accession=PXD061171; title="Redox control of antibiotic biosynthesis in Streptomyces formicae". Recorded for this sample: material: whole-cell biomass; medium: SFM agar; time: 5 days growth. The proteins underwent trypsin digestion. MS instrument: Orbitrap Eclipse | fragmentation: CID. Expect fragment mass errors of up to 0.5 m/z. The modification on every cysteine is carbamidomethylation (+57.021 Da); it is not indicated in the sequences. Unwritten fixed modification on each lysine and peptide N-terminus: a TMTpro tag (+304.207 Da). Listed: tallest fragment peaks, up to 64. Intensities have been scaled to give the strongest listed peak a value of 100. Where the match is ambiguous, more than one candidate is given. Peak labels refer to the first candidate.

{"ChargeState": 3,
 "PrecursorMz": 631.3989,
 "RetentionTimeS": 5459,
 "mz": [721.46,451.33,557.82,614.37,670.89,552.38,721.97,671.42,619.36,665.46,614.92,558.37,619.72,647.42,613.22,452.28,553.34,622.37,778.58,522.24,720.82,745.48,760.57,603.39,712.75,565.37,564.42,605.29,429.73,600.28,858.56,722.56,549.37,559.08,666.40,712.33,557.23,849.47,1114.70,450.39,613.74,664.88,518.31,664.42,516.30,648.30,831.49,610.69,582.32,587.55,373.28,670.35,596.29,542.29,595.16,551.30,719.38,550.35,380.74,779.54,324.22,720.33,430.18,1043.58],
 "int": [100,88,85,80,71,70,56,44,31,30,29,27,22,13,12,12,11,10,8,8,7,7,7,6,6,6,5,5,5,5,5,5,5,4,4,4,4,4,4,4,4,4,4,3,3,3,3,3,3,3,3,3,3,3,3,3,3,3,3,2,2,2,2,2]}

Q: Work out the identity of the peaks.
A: 451.33 (y1 +K), 552.38 (y2 +T), 665.46 (y3 +L), 778.58 (y4 +L), 745.48 (b4), 858.56 (b5 +L), 1043.58 (b7 +GQ), 522.24 (b7++), 1114.70 (b8 +A), 557.82 (b8++), 614.37 (b9++ +L), 670.89 (b10++ +L), 721.46 (b11++ +T), 647.42 (y3-H2O), 760.57 (y4-H2O), 452.28 (y1 iso1), 553.34 (y2 iso1), 648.30 (y3-H2O iso1), 666.40 (y3 iso1), 779.54 (y4 iso1)

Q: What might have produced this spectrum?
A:
  INNVLGQALLTK (99%)

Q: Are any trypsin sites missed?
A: The peptide contains none.

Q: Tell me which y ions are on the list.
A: y1, y2, y3 and y4.

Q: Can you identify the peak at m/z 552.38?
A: m/z 552.38 is identified as y2, representing the last 2 residues (TK), charge 1+.